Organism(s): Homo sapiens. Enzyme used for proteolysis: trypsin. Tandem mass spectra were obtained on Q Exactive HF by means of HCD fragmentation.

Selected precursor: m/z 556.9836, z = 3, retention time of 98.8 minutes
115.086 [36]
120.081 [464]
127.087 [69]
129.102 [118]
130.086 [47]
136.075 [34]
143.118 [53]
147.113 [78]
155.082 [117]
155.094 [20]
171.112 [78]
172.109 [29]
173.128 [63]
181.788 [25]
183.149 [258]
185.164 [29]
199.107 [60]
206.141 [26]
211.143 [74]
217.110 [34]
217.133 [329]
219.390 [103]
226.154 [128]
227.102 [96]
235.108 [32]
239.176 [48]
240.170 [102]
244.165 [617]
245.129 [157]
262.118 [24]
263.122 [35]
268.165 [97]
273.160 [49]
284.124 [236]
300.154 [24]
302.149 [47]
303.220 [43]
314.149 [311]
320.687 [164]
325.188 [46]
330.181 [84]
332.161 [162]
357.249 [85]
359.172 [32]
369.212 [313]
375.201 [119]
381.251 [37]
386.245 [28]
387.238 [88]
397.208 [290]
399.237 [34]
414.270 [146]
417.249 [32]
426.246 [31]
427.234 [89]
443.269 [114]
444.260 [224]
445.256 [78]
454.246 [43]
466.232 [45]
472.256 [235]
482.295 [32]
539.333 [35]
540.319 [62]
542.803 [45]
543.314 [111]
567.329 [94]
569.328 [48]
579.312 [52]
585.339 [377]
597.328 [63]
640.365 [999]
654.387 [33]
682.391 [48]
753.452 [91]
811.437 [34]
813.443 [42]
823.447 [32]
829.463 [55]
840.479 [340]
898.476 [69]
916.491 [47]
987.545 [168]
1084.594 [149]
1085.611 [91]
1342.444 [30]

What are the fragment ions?
147.113 = y1 +K, 244.165 = y2 +P, 357.249 = y3 +L, 414.270 = y4 +G, 543.314 = y5 +E, 640.365 = y6 +P, 320.687 = y6(2+), 753.452 = y7 +L, 840.479 = y8 +S, 987.545 = y9 +F, 1084.594 = y10 +P, 542.803 = y10(2+), 171.112 = b2 +IG, 375.201 = b4 +FG, 472.256 = b5 +P, 585.339 = b6 +I, 682.391 = b7 +P, 829.463 = b8 +F, 916.491 = b9 +S, 129.102 = y1-H2O, 130.086 = y1-NH3, 226.154 = y2-H2O, 823.447 = y8-NH3, 454.246 = b5-H2O, 567.329 = b6-H2O, 898.476 = b9-H2O, 143.118 = a2, 444.260 = a5, 127.087 = int. GP-CO, 155.082 = int. GP, 183.149 = int. PI-CO, 199.107 = int. PE-CO, 211.143 = int. PI, 217.133 = int. PF-CO, 227.102 = int. PE, 235.108 = int. FS, 245.129 = int. PF, 262.118 = int. GFG, 268.165 = int. GPI, 284.124 = int. PEG, 300.154 = int. EGL, 302.149 = int. FGP, 314.149 = int. PFS-H2O, 332.161 = int. PFS, 359.172 = int. GFGP, 397.208 = int. LPEG, 120.081 = Imm-F

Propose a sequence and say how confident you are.
IGFGPIPFSLPEGLPK
Probability correct: 99%

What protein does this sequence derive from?
Neurofilament heavy polypeptide (NEFH, P12036), residues 413 to 428.